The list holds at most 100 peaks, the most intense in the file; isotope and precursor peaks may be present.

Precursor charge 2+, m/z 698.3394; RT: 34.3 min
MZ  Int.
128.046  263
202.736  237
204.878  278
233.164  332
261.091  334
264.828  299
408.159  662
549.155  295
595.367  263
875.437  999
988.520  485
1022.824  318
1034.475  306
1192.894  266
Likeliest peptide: MEFIWNTVAER
Conf.: 90%
Calculated mass: 1394.6653 Da | Mass error: -0.7 ppm | Bond coverage: 3 of 10 | Protein match: FAD-binding protein (CPZ25_013410, A0A4P9CC13) | Stretches of unproven order: M1-E2, W5-R11
Interpreted peaks:
- y7, 875.437
- y8, 988.520
- b2, 261.091
- b3, 408.159

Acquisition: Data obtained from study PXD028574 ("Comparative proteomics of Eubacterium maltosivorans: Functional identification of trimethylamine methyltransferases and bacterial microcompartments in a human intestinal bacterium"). The origin of the sample is Eubacterium maltosivorans. Conditions of this sample: material: cells; medium: basal medium with 2.5 g/L peptone and 2.5 g/L yeast extract; treatment: carnitine; dose: 20 mM; time: late exponential phase. Cleavage enzyme: trypsin. MS/MS on Orbitrap Exploris 480, fragmentation by HCD.